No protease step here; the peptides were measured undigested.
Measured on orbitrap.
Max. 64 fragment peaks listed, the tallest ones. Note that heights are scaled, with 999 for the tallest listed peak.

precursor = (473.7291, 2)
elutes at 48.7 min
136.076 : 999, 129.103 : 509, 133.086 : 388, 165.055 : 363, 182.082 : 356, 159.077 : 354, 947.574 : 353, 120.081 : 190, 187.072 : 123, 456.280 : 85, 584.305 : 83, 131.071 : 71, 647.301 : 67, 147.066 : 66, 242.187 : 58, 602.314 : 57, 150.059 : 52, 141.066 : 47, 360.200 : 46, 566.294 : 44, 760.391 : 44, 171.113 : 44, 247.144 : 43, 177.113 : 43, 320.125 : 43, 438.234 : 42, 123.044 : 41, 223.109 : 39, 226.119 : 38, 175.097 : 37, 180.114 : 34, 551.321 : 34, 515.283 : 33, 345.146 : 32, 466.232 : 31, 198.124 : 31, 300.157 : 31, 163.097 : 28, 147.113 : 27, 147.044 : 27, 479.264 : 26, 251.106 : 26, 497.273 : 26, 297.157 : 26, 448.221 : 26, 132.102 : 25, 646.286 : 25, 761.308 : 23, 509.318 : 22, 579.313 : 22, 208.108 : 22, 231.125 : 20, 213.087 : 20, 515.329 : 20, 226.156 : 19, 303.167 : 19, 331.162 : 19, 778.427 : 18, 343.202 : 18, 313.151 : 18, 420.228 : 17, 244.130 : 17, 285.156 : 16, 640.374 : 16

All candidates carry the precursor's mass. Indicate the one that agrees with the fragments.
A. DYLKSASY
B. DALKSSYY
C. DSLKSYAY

DALKSSYY, listed as B.

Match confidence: confident, 98%
What each peak is:
m/z 136.076: imm Y
m/z 182.082: y1+
m/z 159.077: a2+
m/z 187.072: b2+
m/z 584.305: b6-H2O+
m/z 647.301: y5+
m/z 602.314: b6+
m/z 760.391: y6+
m/z 515.283: b5+
m/z 345.146: y2+
m/z 466.232: int KSSY
m/z 300.157: b3+
m/z 497.273: b5-H2O+
m/z 303.167: int KSS
m/z 285.156: int KSS-H2O